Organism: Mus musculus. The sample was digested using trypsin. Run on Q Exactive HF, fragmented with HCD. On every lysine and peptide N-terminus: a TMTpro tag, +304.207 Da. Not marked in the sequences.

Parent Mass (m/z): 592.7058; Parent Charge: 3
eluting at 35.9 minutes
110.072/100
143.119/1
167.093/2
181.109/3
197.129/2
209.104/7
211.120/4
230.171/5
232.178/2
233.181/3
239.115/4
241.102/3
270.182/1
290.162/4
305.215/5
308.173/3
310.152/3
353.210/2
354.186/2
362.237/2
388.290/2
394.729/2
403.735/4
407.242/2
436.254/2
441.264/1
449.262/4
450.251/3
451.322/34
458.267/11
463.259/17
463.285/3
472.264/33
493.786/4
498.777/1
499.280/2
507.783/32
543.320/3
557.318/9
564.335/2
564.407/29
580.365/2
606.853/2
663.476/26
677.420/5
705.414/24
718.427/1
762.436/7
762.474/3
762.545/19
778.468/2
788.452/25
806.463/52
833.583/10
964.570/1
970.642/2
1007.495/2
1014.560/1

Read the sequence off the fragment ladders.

Precursor m/z 592.7058 at 3+ works out to 1775.096 Da neutral mass.

Starting from water plus a proton (19.018), the y series reads from the C-terminus:
y1 451.322: +432.304 = K(+304.21)
y2 564.407: +113.085 = L/I
y3 663.476: +99.069 = V
y4 762.545: +99.069 = V
y5 833.583: +71.038 = A
y6 970.642: +137.059 = H
Going from the last y ion to the whole peptide (MH+): 805.46 = unidentified residues

Stepping through the b ions from the N-terminus, beginning from a proton (1.007):
b1 362.237: +361.230 = G with the terminal +304.21
b2 463.285: +101.048 = T
b4 705.414: +242.129 = possibly E + L/I
b5 806.463: +101.049 = T
b7 1014.560: +208.097 = possibly A + H

Combined: GT[242.129]THAVVLK. These steps give only the mass of each gap. L = Leu or Ile.

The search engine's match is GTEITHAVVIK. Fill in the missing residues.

242.129 = EI (calculated 242.127)
Whole peptide: calculated 1775.080 Da, measured 1775.096.

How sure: 0.99
Fragment annotation: 451.322: y1+ +K; 564.407: y2+ +I; 663.476: y3+ +V; 762.545: y4+ +V; 833.583: y5+ +A; 970.642: y6+ +H; 362.237: b1+ +G; 463.285: b2+ +T; 705.414: b4+ +EI; 806.463: b5+ +T; 472.264: b6++ +H; 1014.560: b7+ +A; 507.783: b7++; 557.318: b8++ +V; 606.853: b9++ +V; 788.452: b5-H2O+; 463.259: b6-H2O++; 498.777: b7-H2O++; 564.335: a3+; 677.420: a4+; 778.468: a5+; 181.109: int HA-CO; 209.104: int HA; 211.120: int TH-CO; 239.115: int TH; 270.182: int AVV; 308.173: int HAV; 310.152: int THA; 407.242: int HAVV; 110.072: immonium H; 305.215: cleaved tag; 499.280: b7-H2O++ 13C